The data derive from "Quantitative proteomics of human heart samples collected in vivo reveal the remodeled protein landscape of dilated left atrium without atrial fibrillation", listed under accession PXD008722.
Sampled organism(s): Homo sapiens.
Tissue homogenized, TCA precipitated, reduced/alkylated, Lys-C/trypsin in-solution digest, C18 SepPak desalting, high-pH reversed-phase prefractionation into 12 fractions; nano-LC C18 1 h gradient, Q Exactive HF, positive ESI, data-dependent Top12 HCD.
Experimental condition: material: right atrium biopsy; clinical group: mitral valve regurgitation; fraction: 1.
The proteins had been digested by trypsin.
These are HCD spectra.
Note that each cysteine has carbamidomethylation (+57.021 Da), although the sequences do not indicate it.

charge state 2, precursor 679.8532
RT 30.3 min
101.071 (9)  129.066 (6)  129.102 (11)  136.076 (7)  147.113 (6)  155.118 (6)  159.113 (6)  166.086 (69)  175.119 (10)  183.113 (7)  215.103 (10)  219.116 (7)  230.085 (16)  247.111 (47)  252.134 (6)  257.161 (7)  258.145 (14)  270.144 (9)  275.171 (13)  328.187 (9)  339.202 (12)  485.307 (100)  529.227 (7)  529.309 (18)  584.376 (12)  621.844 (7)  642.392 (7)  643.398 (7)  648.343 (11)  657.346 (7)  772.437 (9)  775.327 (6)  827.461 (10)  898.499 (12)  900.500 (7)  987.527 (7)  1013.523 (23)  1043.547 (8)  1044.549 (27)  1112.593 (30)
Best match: VM[Oxidation]VDANEVPIQK
Confidence: near certain, 99%
Modifications: oxidation on M2
Molecular formula: C58H99N15O20S
Theoretical neutral mass: 1357.6912 Da
Share of listed intensity explained: 56%
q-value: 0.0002
Source protein: Glycine amidinotransferase, mitochondrial (GATM, P50440)
Neutral mass: 1357.692 Da
Stretches of unproven order: V1-M2, N6-E7, P9-I10
Marked peaks:
ion	m/z
Imm-Q	101.071
y1-H2O	129.102
y1	147.113
b2-CH4SO	183.113
int. VD	215.103
a2	219.116
b2	247.111
y2-H2O	257.161
y2-NH3	258.145
y2	275.171
int. PIQ	339.202
y4	485.307
y5	584.376
b7	775.327
y7	827.461
y8	898.499
y9	1013.523
y10	1112.593